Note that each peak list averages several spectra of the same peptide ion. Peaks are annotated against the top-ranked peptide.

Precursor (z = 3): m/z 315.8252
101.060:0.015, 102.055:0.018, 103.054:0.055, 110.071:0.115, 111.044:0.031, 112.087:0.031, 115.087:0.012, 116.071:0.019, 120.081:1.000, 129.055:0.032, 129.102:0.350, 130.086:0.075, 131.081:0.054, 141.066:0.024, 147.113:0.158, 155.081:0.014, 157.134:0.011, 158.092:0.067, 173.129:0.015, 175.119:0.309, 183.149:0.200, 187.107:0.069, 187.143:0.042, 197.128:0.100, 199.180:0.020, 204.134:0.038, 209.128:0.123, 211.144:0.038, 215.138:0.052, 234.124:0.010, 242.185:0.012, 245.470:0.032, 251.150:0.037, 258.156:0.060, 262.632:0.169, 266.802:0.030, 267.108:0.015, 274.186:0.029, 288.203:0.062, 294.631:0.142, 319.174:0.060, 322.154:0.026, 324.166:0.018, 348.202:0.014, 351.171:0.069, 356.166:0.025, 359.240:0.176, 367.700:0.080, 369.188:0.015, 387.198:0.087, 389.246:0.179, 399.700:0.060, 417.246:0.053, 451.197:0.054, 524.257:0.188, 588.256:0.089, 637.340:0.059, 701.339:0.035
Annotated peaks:
y1+ 175.119
y2+ 322.154
y3+ 451.197
y4+ 588.256
y4++ 294.631
y5+ 701.339
y5++ 351.171
y6++ 399.700
y6+++ 266.802
y1-NH3+ 158.092
y2-CH4SO+ 258.156
y3-CH4SO+ 387.198
y4-CH4SO+ 524.257
y4-CH4SO++ 262.632
y5-CH4SO+ 637.340
y5-CH4SO++ 319.174
y6-CH4SO++ 367.700
PLH internal 348.202
imm(E) 102.055
imm(H) 110.071
imm(R-NH3) 112.087
imm(F) 120.081
Plausible peptides:
* FPLHEM(ox)R	confident
Mods: oxidation on M6; Elemental formula: C42H64N12O11S; Stretches of unproven order: none

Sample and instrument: Sample species: Escherichia coli. Acquired with HCD fragmentation.